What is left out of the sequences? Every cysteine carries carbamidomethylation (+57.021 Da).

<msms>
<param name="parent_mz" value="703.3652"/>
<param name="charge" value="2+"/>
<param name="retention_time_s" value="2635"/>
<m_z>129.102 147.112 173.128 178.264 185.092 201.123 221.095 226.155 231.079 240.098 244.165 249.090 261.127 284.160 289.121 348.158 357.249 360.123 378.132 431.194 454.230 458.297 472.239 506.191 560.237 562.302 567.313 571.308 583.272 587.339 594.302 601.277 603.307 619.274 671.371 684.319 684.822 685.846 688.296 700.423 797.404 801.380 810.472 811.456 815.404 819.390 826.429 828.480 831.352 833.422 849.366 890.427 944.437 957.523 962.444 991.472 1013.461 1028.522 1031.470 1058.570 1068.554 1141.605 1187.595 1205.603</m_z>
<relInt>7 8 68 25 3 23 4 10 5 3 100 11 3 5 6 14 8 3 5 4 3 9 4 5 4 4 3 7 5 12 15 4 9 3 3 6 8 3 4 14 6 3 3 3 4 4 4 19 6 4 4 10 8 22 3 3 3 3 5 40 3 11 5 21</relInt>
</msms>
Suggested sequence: SIM(+15.99)TEQLETIPK (prob. 99%)
Mods: oxidation on M3
Calculated mass: 1404.7170 Da
Protein match: Microtubule-associated protein (MAP2, A0A8I5R684)
Location: 1480-1491
Order taken from the database: S1-I2
Annotated peaks: y1 147.112; y2 244.165; y3 357.249; y4 458.297; y5 587.339; y6 700.423; y7 828.480; y8 957.523; y9 1058.570; y10 1205.603; y10²⁺ 603.307; b2 201.123; b3 348.158; b7 819.390; y1-H2O 129.102; y2-H2O 226.155; y7-H2O 810.472; y7-NH3 811.456; y10-CH4SO 1141.605; y10-H2O 1187.595; y10-CH4SO²⁺ 571.308; y10-H2O²⁺ 594.302; b3-CH4SO 284.160; b4-H2O 431.194; b5-H2O 560.237; b6-H2O 688.296; b7-H2O 801.380; b9-H2O 1031.470; a2 173.128; int(M(+15.99)T-CO) 221.095; int(M(+15.99)T-H2O) 231.079; int(M(+15.99)T) 249.090; int(IM(+15.99)) 261.127; int(M(+15.99)TE-H2O) 360.123; int(M(+15.99)TE) 378.132; int(TEQL) 472.239; int(M(+15.99)TEQ) 506.191

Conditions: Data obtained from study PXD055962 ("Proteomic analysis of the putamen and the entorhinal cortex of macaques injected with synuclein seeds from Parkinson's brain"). Conditions of this sample: organism: Papio (baboon). The proteins had been digested by trypsin. The instrument was Orbitrap Fusion Lumos, and the fragmentation method was HCD.